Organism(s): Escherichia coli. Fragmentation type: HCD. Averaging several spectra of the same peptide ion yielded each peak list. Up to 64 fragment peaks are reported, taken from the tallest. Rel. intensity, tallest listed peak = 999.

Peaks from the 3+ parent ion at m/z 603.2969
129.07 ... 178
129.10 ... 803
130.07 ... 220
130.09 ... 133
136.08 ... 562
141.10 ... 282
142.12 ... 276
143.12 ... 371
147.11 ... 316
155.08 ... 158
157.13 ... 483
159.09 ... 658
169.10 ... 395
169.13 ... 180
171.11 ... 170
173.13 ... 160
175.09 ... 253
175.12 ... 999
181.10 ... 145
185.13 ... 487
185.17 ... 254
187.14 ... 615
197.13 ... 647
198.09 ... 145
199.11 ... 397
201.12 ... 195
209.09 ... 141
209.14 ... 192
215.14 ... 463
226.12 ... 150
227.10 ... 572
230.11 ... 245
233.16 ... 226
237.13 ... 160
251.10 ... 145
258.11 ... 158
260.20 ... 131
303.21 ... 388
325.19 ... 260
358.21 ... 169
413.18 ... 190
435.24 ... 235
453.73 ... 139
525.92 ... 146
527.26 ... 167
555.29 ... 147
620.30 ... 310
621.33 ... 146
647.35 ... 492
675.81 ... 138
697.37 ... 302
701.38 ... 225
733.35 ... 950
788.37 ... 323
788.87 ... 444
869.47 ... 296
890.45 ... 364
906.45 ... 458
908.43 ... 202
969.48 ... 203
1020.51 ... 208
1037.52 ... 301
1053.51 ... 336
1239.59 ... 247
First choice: LTQPEWFG[Oxidation]WSQEKR
Probability: 99%
Formula: C83H118N22O24 | Theoretical neutral mass: 1806.8689 Da | Source protein: Periplasmic oligopeptide-binding protein OppA (oppA, P23843) | Species: Escherichia coli | Residues whose order the peaks leave open: L1-T2, P4-E5, G8-W9, S10-E12
Identified fragments: 159.09 immonium W; 175.12 y1; 187.14 a2; 197.13 b2-H2O; 199.11 int. PE-CO; 209.09 int. PE-H2O; 215.14 b2; 226.12 int. QP; 227.10 int. PE; 230.11 int. TQ; 258.11 int. QE; 303.21 y2; 325.19 b3-H2O; 413.18 int. PEW; 453.73 y7++; 527.26 y8++; 620.30 y9++; 647.35 y5; 675.81 y10-H2O++; 733.35 y11++; 788.37 y12-H2O++; 788.87 y12-NH3++; 906.45 y7; 1053.51 y8; 1239.59 y9